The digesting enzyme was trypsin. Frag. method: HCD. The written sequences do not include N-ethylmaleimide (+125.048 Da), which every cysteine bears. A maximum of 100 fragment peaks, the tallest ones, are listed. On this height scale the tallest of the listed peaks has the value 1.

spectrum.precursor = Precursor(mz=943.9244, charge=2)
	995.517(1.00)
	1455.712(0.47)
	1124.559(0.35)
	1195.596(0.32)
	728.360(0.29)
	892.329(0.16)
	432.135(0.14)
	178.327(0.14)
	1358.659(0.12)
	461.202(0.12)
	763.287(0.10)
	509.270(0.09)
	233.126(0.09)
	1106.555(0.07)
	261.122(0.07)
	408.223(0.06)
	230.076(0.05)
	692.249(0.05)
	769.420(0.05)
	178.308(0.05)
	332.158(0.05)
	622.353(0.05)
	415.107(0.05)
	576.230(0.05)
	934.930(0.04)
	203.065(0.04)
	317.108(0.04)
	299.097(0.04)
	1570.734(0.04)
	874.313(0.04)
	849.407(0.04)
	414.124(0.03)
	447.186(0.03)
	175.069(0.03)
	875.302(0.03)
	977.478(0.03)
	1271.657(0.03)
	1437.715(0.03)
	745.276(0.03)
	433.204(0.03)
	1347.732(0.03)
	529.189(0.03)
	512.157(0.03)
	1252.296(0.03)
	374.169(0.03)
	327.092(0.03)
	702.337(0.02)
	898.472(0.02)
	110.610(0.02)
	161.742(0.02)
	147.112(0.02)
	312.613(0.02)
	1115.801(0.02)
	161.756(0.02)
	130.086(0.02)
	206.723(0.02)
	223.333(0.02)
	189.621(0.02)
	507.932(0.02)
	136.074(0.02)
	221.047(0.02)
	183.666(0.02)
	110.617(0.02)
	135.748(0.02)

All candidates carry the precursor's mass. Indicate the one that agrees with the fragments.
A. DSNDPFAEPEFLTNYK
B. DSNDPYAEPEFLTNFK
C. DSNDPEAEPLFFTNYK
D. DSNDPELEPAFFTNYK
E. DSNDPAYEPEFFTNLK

The peptide is DSNDPYAEPEFLTNFK (B).

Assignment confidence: confident, 99%
Explained peaks:
ion	m/z
y1-NH3	130.09
Y immonium	136.07
y1	147.11
a2	175.07
b2	203.07
internal ND	230.08
internal PY-CO	233.13
internal PY	261.12
b3-H2O	299.10
b3	317.11
internal PYA	332.16
internal PEF	374.17
y3	408.22
b4-H2O	414.12
b4-NH3	415.11
b4	432.14
internal DPYA	447.19
internal PYAE	461.20
y4	509.27
b5-NH3	512.16
b5	529.19
y5	622.35
b6	692.25
y12(2+)	728.36
b7-H2O	745.28
b7	763.29
y6	769.42
b8-H2O	874.31
b8-NH3	875.30
b8	892.33
y7	898.47
y8	995.52
y9-H2O	1106.56
y9	1124.56
y10	1195.60
y11	1358.66
y12	1455.71
y13	1570.73